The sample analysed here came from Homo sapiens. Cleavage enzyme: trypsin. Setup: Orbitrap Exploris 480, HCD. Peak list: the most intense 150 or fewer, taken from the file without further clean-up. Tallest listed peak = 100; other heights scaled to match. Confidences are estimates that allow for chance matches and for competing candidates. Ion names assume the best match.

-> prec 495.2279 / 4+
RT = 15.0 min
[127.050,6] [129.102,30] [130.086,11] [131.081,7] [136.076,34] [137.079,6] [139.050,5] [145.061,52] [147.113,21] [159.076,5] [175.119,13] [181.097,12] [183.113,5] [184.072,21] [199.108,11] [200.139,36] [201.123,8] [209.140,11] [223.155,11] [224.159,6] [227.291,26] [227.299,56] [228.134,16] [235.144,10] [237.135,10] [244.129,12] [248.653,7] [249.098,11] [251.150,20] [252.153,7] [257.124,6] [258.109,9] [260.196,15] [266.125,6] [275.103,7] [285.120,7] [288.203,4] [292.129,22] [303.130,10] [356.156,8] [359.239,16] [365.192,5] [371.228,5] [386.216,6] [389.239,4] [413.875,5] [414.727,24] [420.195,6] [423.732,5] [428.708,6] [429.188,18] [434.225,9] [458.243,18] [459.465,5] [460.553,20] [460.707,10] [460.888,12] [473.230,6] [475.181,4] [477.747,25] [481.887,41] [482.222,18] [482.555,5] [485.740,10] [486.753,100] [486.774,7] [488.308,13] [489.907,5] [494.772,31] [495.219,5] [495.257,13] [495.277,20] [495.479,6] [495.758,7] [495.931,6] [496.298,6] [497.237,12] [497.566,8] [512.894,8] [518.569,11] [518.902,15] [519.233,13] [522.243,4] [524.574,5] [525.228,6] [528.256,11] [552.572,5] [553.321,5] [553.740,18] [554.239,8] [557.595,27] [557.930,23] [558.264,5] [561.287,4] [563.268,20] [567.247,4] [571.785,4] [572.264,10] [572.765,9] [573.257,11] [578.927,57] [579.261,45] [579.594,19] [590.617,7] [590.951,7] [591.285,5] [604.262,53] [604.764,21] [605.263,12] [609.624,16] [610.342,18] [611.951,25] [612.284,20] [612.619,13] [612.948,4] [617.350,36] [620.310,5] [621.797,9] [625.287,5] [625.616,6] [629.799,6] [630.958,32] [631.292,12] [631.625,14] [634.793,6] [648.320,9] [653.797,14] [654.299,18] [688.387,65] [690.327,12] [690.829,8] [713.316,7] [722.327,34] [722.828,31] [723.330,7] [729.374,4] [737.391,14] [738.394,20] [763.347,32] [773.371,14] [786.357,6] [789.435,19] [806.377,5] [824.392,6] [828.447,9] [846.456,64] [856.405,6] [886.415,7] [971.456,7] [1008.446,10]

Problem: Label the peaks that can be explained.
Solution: 127.050 is b2-H2O+; 136.076 is imm(Y); 137.079 is imm(Y) isotope; 145.061 is b2+; 175.119 is y1+; 244.129 is b3+; 248.653 is y4++; 266.125 is internal-GHA; 288.203 is y2+; 359.239 is y3+; 365.192 is internal-QHV; 428.708 is y8-CH4SO++; 429.188 is internal-YQH; 460.707 is y8++; 481.887 is y13+++; 482.222 is y13+++ isotope; 482.555 is y13+++ 2nd isotope; 524.574 is y14+++; 525.228 is y9++; 528.256 is internal-VYQH; 553.321 is y5+; 553.740 is y10++; 554.239 is y10++ isotope; 572.264 is y11-CH4SO++; 572.765 is y11-CH4SO++ isotope; 578.927 is y15+++; 579.261 is y15+++ isotope; 579.594 is y15+++ 2nd isotope; 604.262 is y11++; 604.764 is y11++ isotope; 605.263 is y11++ 2nd isotope; 610.342 is y6+; 611.951 is y16+++; 612.284 is y16+++ isotope; 612.619 is y16+++ 2nd isotope; 612.948 is y16+++ 3rd isotope; 621.797 is y12-CH4SO++; 630.958 is y17+++; 631.292 is y17+++ isotope; 631.625 is y17+++ 2nd isotope; 653.797 is y12++; 654.299 is b6-H2O+; 690.327 is y13-CH4SO++; 690.829 is y13-CH4SO++ isotope; 713.316 is y13-H2O++; 722.327 is y13++; 722.828 is y13++ isotope; 723.330 is y13++ 2nd isotope; 773.371 is y7+; 786.357 is y14++; 856.405 is y8-CH4SO+

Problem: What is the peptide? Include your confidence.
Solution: SGVYQHVTGEM(ox)M(diox)GGHAIR (high)

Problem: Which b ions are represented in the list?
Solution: b2 and b3.

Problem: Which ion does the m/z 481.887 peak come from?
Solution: mz=481.887; ion=y13+++; description=the last 13 residues (HVTGEMMGGHAIR), charge 3+

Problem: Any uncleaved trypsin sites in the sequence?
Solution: Count: 0.